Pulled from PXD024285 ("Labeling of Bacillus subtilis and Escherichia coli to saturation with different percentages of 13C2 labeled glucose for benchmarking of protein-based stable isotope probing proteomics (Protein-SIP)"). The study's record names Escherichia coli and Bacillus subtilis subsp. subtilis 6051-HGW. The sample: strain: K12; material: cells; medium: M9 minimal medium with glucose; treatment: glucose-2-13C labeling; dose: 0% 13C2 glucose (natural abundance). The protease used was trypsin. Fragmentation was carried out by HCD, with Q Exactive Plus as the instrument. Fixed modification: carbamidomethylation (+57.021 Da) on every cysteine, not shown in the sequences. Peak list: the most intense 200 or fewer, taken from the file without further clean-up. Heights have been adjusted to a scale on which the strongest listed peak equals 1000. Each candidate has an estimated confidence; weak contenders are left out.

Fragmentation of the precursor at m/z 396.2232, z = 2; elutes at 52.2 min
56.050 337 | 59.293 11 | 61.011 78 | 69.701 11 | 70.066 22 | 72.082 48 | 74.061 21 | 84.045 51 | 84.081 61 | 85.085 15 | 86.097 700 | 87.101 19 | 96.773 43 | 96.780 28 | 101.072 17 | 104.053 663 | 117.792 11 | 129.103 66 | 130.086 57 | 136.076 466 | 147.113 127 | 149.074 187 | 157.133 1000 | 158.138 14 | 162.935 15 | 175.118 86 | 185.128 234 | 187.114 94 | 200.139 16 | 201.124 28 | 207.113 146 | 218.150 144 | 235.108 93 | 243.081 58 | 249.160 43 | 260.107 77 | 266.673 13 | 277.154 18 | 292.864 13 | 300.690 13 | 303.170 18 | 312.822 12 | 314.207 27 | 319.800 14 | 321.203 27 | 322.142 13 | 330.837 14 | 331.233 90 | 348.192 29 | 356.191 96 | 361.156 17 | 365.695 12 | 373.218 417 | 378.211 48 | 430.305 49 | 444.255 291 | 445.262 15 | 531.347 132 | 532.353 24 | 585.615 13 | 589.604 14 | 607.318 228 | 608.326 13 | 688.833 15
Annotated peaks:
175.12 y1 +R
373.22 y3 +PT
444.26 y4 +A
607.32 y5 +Y
185.13 b2 +AL
348.19 b3 +Y
356.19 y3-17
157.13 a2
207.11 int. YA-28
235.11 int. YA
249.16 int. LY-28
277.15 int. LY
70.07 P immonium
74.06 T immonium
86.10 L/I immonium
136.08 Y immonium
87.10 L/I immonium+i
158.14 a2+i
445.26 y4+i
608.33 y5+i
Peptide call: ALYAPTR (high)
Modified residues: none; Calculated monoisotopic mass: 790.4337 Da; Precursor mass error: -2.4 ppm; Share of listed intensity explained: 58%; Cleavages seen: 4 of 6; Neutral mass: 790.432 Da